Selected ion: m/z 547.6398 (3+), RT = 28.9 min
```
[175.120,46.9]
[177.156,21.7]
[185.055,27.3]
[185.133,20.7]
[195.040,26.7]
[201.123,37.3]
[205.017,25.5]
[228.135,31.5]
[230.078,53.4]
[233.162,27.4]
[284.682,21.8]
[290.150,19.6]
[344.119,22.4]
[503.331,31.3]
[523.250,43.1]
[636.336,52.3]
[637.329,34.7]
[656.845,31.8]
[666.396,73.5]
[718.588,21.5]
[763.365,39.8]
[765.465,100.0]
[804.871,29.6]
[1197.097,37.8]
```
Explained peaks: 765.465 -> y6, 666.396 -> y5, 175.120 -> y1, 763.365 -> b7, 503.331 -> y4
Top candidate: KTVTAM[Oxidation]DIVYSLKR (prob. 0.90)
Elemental formula: C72H125N19O22S | Precursor error: +0.5 ppm | Matched intensity: 33% | Cleavages seen: 5 of 13 | Observed mass: 1639.898 Da | Stretches of unproven order: K1-D7, S11-K13

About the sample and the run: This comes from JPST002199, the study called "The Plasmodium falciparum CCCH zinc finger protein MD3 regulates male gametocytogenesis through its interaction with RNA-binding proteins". Conditions of this sample: organism: Plasmodium falciparum. Peptides were produced with trypsin as the protease. The method of fragmentation was HCD.